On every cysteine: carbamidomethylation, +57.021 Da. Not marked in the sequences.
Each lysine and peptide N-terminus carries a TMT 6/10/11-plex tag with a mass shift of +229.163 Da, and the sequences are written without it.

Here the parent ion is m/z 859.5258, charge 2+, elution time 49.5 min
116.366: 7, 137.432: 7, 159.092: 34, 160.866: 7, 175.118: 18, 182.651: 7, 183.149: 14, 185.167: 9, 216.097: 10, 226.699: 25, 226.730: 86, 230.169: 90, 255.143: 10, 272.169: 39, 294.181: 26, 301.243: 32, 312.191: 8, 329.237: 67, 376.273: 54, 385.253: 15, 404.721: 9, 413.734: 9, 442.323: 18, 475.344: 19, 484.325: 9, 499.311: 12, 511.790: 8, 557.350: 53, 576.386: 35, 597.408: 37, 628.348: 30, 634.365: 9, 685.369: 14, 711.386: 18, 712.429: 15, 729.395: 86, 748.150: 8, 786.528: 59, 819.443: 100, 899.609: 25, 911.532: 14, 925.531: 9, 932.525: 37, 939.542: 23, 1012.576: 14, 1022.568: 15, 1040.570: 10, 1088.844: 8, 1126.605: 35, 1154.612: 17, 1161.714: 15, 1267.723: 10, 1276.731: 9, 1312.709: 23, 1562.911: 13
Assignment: VIDFDLPITVK
Match probability: 99%
Close rivals: n/a
Modified residues: only the fixed ones | Formula: C76[13C]8H138N14[15N]2O21 | Monoisotopic mass: 1717.0432 Da | Precursor mass error: -3.6 ppm | Backbone bonds with an ion: 8 of 10 | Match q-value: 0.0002 | Order taken from the database: F4-D5, P7-I8
Assignments: 230.169 = whole tag, 294.181 = PIT-H2O internal, 301.243 = a1, 312.191 = PIT internal, 329.237 = b1, 376.273 = y1, 385.253 = y5-NH3²⁺, 442.323 = b2, 475.344 = y2, 499.311 = y7-NH3²⁺, 557.350 = b3, 576.386 = y3, 786.528 = y5, 819.443 = b5, 899.609 = y6, 932.525 = b6, 1161.714 = y8, 1276.731 = y9

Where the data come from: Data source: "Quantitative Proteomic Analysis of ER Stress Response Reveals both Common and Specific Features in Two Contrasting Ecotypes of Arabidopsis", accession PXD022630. The sample material stems from Arabidopsis thaliana. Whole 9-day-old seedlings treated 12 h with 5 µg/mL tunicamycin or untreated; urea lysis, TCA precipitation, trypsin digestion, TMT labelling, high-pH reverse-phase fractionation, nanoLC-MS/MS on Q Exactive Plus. Sample conditions: material: whole seedlings. The peptides come from proteins digested with trypsin. MS/MS fragmentation: HCD.